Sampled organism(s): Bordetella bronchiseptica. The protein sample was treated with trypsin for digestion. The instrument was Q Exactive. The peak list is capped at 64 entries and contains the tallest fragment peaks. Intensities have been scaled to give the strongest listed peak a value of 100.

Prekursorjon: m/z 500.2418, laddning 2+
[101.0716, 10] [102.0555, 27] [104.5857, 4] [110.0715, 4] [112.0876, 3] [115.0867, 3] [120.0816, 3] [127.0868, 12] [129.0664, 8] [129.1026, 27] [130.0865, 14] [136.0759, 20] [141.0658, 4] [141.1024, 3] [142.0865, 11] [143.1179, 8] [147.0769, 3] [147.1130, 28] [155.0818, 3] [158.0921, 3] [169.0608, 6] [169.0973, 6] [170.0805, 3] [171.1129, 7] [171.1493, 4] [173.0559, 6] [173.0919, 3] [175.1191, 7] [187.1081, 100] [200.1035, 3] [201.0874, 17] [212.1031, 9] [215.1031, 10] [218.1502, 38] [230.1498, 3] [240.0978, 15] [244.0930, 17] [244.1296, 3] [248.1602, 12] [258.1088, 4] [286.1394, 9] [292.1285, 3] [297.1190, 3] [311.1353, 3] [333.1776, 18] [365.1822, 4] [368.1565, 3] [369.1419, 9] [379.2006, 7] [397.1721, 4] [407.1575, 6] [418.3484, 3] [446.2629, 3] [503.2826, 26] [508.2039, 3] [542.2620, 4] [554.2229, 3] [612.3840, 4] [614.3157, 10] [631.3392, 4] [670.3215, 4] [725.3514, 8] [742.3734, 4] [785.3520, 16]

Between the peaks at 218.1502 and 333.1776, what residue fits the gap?
The gap comes to 115.0274. The residue that fits is aspartate (D), residue mass 115.0269.

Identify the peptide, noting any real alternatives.
* [Gln->pyro-Glu]-QGAEQGLDAK: 0.99

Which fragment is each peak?
218.1502 y2, 147.1130 y1, 129.1026 y1-H2O, 102.0555 immonium E, 503.2826 y5, 333.1776 y3, 240.0978 b3, 130.0865 y1-NH3, 101.0716 immonium Q, 614.3157 y6-NH3, 212.1031 a3, 369.1419 b4, 286.1394 int GLD, 169.0608 b2, 742.3734 y7-H2O, 631.3392 y6, 141.0658 a2, 258.1088 int GAE, 554.2229 b6, 446.2629 y4
Further peaks fit a co-eluting peptide: DVDGAYMTK, charge 2, m/z 500.23; its peaks: 215.1031 b2, 248.1602 y2, 379.2006 y3, 542.2620 y4, 670.3215 y6, 785.3520 y7